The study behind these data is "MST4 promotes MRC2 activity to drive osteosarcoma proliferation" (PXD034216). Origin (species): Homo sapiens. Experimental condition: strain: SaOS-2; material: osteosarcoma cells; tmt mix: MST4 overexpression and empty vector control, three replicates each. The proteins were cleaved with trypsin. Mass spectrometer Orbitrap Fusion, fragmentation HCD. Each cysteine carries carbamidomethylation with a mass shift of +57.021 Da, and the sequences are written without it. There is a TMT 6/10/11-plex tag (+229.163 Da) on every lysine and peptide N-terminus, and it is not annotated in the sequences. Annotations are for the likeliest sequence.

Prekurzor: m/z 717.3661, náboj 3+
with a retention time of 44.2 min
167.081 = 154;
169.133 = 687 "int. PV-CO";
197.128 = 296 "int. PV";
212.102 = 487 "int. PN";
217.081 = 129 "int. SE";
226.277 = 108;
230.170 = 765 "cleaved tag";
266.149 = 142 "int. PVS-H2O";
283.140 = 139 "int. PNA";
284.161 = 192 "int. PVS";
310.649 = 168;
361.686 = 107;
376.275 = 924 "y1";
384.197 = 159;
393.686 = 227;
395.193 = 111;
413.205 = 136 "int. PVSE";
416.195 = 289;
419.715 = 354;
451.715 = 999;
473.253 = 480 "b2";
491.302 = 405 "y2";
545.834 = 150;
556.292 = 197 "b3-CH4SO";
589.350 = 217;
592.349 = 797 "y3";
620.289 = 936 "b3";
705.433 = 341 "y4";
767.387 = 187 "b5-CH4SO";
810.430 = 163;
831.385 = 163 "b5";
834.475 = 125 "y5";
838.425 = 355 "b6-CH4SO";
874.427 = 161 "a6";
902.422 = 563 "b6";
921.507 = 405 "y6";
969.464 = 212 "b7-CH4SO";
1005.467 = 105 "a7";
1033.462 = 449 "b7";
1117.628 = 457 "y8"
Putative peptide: QDM(ox)PNAMPVSELTDK
ID confidence: firm
Mods: oxidation on M3
Elemental formula: C85[13C]8H154N20[15N]2O31S2
Explained intensity: 76%
Backbone bonds with an ion: 11 of 14
Order taken from the database: Q1-D2, P4-N5, P8-V9